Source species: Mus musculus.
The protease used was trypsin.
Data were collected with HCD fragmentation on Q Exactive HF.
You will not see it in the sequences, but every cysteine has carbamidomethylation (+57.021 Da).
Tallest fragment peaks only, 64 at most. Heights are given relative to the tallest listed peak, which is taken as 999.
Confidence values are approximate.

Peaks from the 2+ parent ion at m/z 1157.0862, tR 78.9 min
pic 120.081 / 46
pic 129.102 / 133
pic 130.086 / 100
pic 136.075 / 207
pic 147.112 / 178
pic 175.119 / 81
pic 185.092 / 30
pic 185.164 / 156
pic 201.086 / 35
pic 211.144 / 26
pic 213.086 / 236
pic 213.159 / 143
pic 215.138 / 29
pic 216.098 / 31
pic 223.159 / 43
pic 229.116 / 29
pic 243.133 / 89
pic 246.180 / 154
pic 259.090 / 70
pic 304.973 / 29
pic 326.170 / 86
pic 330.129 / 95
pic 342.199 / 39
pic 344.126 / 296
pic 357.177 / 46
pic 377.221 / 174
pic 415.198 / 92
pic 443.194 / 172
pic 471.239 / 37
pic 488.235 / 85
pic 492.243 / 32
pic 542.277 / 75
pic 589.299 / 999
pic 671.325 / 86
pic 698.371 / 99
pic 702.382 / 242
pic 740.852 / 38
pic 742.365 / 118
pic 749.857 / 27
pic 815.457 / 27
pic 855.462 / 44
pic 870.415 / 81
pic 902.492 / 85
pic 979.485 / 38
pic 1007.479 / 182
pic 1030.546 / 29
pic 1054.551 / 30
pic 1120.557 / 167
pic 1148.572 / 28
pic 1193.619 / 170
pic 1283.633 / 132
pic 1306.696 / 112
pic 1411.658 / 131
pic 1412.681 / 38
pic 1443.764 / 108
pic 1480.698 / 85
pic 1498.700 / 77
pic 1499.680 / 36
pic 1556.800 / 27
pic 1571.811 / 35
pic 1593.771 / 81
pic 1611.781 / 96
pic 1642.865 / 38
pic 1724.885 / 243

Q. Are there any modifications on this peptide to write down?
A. No, none to report.

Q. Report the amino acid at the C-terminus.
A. Lysine [K].

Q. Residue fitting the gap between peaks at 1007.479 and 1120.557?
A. The spacing comes out at 113.078. That corresponds to leucine or isoleucine (L/I), residue mass 113.084.

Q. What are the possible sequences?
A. VLEEAEAQHLYQSILPDMVK (99%)

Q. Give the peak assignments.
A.
129.102: y1-H2O+
130.086: y1-NH3+
136.075: imm(Y)
147.112: y1+
185.092: PD-CO internal
185.164: a2+
201.086: EA internal
211.144: LP internal
213.086: PD internal
213.159: b2+
215.138: LE-CO internal
216.098: QS internal
243.133: LE internal
246.180: y2+
259.090: EE internal
326.170: LPD internal
330.129: EEA internal
342.199: b3+
344.126: PDM internal
377.221: y3+
443.194: PDMV internal
471.239: b4+
492.243: y4+
542.277: b5+
589.299: y5+
671.325: b6+
702.382: y6+
740.852: b13-H2O++
742.365: b7+
749.857: b13++
815.457: y7+
870.415: b8+
902.492: y8+
1007.479: b9+
1030.546: y9+
1120.557: b10+
1148.572: parent-NH3++
1193.619: y10+
1283.633: b11+
1306.696: y11+
1411.658: b12+
1443.764: y12+
1480.698: b13-H2O+
1498.700: b13+
1571.811: y13+
1593.771: b14-H2O+
1611.781: b14+
1642.865: y14+
1724.885: b15+

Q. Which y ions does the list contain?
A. y1, y2, y3, y4, y5, y6, y7, y8, y9, y10, y11, y12, y13 and y14.

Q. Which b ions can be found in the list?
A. b2, b3, b4, b5, b6, b7, b8, b9, b10, b11, b12, b13, b14 and b15.